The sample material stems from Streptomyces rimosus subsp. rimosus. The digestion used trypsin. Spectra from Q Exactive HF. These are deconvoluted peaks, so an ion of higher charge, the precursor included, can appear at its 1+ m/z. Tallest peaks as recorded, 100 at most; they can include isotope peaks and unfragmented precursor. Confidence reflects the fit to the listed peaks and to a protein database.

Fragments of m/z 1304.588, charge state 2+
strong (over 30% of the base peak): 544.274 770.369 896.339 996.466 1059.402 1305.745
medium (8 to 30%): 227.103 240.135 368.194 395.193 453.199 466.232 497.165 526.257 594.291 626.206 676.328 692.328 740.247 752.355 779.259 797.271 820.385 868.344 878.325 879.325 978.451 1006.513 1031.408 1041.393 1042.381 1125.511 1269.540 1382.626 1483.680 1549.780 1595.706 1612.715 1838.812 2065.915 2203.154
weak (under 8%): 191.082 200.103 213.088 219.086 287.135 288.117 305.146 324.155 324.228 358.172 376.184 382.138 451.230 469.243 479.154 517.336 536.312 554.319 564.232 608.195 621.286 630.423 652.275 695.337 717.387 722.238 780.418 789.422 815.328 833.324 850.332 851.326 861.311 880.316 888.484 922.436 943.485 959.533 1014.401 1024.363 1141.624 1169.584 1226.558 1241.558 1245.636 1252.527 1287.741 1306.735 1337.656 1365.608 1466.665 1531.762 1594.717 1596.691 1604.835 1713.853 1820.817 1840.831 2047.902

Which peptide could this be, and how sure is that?
EDHDENGVYPLLTEPEPEPAAQTG
Match confidence: 99%

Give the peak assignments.
y3+ at 305.146; y4+ at 376.184; y6+ at 544.274; y8+ at 770.369; y10+ at 996.466; y11+ at 1125.511; y12+ at 1226.558; y15+ at 1549.780; b3+ at 382.138; b4+ at 497.165; b5+ at 626.206; b6+ at 740.247; b7+ at 797.271; b8+ at 896.339; b9+ at 1059.402; b11+ at 1269.540; b12+ at 1382.626; b13+ at 1483.680; b14+ at 1612.715; b16+ at 1838.812; y3-H2O+ at 287.135; y3-NH3+ at 288.117; y4-H2O+ at 358.172; y8-H2O+ at 752.355; y10-H2O+ at 978.451; y15-H2O+ at 1531.762; b4-H2O+ at 479.154; b5-H2O+ at 608.195; b6-H2O+ at 722.238; b7-H2O+ at 779.259; b8-H2O+ at 878.325; b9-H2O+ at 1041.393; b9-NH3+ at 1042.381; b12-NH3+ at 1365.608; b14-H2O+ at 1594.717; b16-H2O+ at 1820.817; a8+ at 868.344; a9+ at 1031.408; int AQ at 200.103; int EP at 227.103; int PAA at 240.135; int PEP at 324.155; int PLL at 324.228; int PAAQ at 368.194; int PEPA at 395.193; int EPEP at 453.199; int PEPAA at 466.232; int PAAQT at 469.243; int PLLTE at 554.319; int PEPAAQ at 594.291; int PEPEPA at 621.286